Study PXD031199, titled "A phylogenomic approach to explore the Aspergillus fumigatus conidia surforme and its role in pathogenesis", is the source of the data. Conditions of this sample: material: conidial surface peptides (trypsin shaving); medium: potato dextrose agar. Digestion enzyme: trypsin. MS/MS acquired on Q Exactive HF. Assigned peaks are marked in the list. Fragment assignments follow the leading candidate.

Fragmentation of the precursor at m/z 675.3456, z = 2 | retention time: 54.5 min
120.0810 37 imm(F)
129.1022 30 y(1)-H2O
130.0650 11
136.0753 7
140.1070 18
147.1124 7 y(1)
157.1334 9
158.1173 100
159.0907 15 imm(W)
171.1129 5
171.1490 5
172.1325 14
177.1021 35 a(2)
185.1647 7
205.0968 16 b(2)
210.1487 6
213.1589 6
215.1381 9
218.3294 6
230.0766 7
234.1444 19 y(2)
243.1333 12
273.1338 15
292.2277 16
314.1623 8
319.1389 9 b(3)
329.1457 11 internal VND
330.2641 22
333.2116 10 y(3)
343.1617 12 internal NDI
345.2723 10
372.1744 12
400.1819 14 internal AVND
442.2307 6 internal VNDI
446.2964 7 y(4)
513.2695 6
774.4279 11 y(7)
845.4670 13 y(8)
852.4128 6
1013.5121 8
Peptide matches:
  GFNWAVNDIVSK 0.99
Modified residues: none
Elemental formula: C62H92N16O18
Monoisotopic mass: 1348.6776 Da
Matched intensity: 44%
Bond coverage: 8 of 11
Specificity: one end was not made by the enzyme